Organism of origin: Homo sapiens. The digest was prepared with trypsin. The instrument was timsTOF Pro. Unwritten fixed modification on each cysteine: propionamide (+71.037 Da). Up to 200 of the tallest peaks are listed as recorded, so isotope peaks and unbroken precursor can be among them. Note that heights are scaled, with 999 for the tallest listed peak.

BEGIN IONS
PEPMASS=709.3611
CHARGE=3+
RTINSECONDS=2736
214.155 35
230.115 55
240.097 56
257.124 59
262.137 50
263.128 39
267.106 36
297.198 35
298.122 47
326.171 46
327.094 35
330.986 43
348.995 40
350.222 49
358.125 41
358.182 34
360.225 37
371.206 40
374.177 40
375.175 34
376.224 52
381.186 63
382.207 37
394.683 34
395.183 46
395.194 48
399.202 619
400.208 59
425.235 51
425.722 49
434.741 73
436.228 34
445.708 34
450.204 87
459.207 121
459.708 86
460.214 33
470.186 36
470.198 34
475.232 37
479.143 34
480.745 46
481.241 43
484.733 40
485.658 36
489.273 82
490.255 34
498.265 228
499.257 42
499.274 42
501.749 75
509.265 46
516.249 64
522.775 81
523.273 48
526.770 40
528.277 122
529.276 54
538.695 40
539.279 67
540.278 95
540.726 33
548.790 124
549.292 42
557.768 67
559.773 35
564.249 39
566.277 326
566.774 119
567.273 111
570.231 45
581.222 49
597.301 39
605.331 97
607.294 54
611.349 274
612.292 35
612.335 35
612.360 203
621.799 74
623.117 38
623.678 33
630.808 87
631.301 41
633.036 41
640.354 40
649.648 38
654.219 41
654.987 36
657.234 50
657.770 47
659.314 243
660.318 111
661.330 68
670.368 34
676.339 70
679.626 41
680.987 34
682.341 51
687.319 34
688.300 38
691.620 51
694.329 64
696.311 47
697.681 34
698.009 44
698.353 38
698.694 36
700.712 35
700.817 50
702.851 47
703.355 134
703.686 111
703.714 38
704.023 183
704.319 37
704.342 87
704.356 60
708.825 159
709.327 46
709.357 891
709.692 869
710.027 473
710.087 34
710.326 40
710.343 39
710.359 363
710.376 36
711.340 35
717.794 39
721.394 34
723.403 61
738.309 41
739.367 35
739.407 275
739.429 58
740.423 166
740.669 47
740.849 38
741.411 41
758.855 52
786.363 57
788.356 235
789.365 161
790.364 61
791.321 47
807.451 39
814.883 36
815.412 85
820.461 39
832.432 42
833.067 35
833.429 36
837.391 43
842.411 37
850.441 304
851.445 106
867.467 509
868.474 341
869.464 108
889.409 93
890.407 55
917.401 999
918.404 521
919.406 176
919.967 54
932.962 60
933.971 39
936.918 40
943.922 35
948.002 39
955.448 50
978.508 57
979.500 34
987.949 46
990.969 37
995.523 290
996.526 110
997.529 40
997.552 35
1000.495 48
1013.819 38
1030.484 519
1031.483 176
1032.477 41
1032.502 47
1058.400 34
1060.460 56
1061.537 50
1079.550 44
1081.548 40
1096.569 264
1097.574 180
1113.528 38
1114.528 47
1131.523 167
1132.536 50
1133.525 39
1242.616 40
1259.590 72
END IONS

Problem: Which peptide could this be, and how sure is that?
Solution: LREEMEEITQQQLVHDK [99%]

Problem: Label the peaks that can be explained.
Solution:
230.115,int(TQ)
257.124,int(QQ)
262.137,y_2+
381.186,y_3-H2O+
382.207,b_3-NH3+
394.683,b_6++
399.202,y_3+
400.208,y_3+ isotope
425.235,y_7-H2O++
425.722,y_7-NH3++
450.204,b_7-H2O++
459.207,b_7++
459.708,b_7++ isotope
460.214,b_7++ 2nd isotope
498.265,y_4+
528.277,b_4+
529.276,b_4+ isotope
540.278,y_9-NH3++
548.790,y_9++
549.292,y_9++ isotope
605.331,y_10++
611.349,y_5+
659.314,b_5+
660.318,b_5+ isotope
694.329,b_11++
703.355,precursor-H2O+++
703.686,precursor-H2O+++ isotope
704.023,precursor-H2O+++ 2nd isotope
704.356,precursor-H2O+++ 3rd isotope
709.357,precursor+++
709.692,precursor+++ isotope
710.027,precursor+++ 2nd isotope
721.394,y_6-H2O+
739.407,y_6+
788.356,b_6+
789.365,b_6+ isotope
790.364,b_6+ 2nd isotope
850.441,y_7-NH3+
851.445,y_7-NH3+ isotope
867.467,y_7+
868.474,y_7+ isotope
889.409,a_7+
890.407,a_7+ isotope
917.401,b_7+
918.404,b_7+ isotope
919.406,b_7+ 2nd isotope
932.962,b_15++
995.523,y_8+
996.526,y_8+ isotope
997.529,y_8+ 2nd isotope
1030.484,b_8+
1031.483,b_8+ isotope
1079.550,y_9-NH3+
1096.569,y_9+
1097.574,y_9+ isotope
1113.528,b_9-H2O+
1114.528,b_9-H2O+ isotope
1131.523,b_9+
1132.536,b_9+ isotope
1259.590,b_10+

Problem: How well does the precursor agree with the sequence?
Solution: The calculated m/z comes out at 709.3564, for an error of +6.6 ppm.

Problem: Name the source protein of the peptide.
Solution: Serine/threonine-protein kinase mTOR (MTOR, P42345), residues 282 to 298.